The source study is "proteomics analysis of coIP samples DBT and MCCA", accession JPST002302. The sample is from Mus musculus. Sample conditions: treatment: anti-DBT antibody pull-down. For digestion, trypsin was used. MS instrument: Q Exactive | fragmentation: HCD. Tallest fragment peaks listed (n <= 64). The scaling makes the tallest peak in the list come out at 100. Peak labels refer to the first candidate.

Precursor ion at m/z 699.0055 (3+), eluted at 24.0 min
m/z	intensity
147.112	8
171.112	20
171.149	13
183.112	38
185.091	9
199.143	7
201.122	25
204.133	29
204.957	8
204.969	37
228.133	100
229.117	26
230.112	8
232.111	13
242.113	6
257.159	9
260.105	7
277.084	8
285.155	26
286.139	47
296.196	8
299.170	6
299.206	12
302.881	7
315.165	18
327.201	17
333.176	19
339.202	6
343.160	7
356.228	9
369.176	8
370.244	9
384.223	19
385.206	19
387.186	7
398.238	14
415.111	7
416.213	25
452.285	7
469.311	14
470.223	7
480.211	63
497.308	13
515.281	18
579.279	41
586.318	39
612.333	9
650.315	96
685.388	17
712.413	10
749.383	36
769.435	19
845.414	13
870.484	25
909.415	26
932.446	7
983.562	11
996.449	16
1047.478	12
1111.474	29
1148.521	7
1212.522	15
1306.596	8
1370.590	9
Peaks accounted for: y1 147.112; internal-AV 171.112; internal-VV-CO 171.149; internal-VV 199.143; internal-ID-CO 201.122; y2 204.133; b3 228.133; internal-ID 229.117; internal-C(+57.02)V-CO 232.111; internal-C(+57.02)V 260.105; internal-M(+15.99)E 277.084; internal-GID 286.139; a4 299.206; y3-H2O 315.165; b4 327.201; y3 333.176; a5 356.228; b5 384.223; internal-VGID 385.206; internal-DLGT 387.186; y4-CH4SO 416.213; a6 469.311; y4 480.211; b6 497.308; y5-CH4SO 515.281; y5 579.279; y6-CH4SO 586.318; b7 612.333; y6 650.315; y7-CH4SO 685.388; y7 749.383; y8-CH4SO 845.414; y8 909.415; y9-CH4SO 932.446; y9 996.449; y10-CH4SO 1047.478; y10 1111.474; y11-CH4SO 1148.521; y11 1212.522; y13-CH4SO 1306.596; y13 1370.590
Possible sequences:
- GAVVGIDLGTTN(+0.98)SC(+57.02)VAVM(+15.99)EGK | secure, 99%
Calculated mass: 2093.9973 Da | Precursor error: -1.3 ppm | Bonds covered: 17 of 20 | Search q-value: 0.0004 | From protein: Stress-70 protein, mitochondrial (Hspa9, P38647) | Taxon: Mus musculus | Observed mass: 2093.995 Da | Residues whose order the peaks leave open: G1-V3, G9-T10